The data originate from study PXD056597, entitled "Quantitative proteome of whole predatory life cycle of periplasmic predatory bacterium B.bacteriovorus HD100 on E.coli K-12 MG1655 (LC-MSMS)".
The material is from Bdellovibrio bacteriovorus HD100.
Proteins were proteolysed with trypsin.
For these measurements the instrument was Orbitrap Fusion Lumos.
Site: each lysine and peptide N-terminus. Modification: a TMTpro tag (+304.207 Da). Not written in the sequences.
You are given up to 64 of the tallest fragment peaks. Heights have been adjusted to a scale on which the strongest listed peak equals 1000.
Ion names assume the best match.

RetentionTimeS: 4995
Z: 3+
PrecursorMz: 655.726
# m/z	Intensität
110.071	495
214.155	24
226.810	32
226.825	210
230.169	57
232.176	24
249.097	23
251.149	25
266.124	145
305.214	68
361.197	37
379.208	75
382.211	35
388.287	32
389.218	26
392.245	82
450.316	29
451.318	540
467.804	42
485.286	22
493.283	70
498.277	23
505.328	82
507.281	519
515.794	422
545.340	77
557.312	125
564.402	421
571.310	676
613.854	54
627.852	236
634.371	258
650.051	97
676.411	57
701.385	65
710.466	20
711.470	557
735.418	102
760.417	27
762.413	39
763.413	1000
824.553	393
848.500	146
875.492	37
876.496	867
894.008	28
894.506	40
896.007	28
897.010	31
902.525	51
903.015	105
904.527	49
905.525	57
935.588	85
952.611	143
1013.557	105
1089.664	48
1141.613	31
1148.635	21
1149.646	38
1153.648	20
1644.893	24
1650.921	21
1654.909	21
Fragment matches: 451.318: y1 +K, 564.402: y2 +L, 711.470: y3 +F, 824.553: y4 +L, 952.611: y5 +Q, 1089.664: y6 +H, 545.340: y6(2+), 392.245: b1 +S, 505.328: b2 +L, 634.371: b3 +E, 763.413: b4 +E, 876.496: b5 +I, 1013.557: b6 +H, 507.281: b6(2+), 1141.613: b7 +Q, 571.310: b7(2+), 627.852: b8(2+) +L, 701.385: b9(2+) +F, 935.588: y5-NH3, 498.277: b6-H2O(2+), 735.418: a4, 848.500: a5, 650.051: p-NH3(3+), 251.149: internal IH, 266.124: internal HQ, 379.208: internal IHQ, 389.218: internal QLF, 110.071: immonium H, 305.214: whole tag
Top candidate: SLEEIHQLFLK
Match probability: 99%
Molecular formula: C79[13C]14H151N17[15N]4O24 | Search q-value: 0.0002 | Protein: Putative tRNA/rRNA methyltransferase (trmH, Q6MMA4) | Position in protein: 10-20 | Taxon: Bdellovibrio bacteriovorus